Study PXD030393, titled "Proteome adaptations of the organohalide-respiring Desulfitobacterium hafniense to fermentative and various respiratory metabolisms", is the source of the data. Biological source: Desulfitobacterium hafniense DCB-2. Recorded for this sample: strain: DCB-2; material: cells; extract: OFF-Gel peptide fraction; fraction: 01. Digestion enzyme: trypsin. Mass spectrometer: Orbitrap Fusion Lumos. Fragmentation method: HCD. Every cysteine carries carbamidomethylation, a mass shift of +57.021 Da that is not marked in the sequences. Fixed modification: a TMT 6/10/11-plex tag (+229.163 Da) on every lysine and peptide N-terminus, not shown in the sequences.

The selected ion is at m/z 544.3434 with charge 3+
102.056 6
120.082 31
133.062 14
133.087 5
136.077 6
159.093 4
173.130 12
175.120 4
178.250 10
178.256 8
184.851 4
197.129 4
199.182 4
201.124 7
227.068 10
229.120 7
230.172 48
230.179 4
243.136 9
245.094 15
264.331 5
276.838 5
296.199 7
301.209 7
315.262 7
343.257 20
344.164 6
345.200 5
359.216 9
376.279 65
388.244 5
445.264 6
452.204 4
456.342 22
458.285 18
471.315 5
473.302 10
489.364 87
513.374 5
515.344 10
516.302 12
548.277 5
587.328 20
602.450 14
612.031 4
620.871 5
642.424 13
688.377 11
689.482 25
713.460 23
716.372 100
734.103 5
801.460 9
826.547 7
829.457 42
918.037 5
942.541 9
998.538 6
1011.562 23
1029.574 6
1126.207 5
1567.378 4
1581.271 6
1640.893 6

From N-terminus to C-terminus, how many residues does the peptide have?
Residue count: 10.

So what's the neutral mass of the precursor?
Multiplying (m/z − 1.00728) by 3 gives a neutral mass of 1630.008 Da.

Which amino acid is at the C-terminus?
The residue is lysine (K).

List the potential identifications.
- IDEEILSIIK [0.99]

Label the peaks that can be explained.
376.279 y1, 489.364 y2, 602.450 y3, 689.482 y4, 343.257 b1, 458.285 b2, 587.328 b3, 716.372 b4, 829.457 b5, 942.541 b6, 1029.574 b7, 1011.562 b7-18, 315.262 a1, 688.377 a4, 801.460 a5, 173.130 LS-28 internal, 201.124 LS internal, 243.136 EI internal, 102.056 Imm-E, 230.172 cleaved tag

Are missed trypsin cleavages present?
None present.

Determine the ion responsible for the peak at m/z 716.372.
m/z 716.372, ion b4, the first 4 residues (IDEE), charge 1+.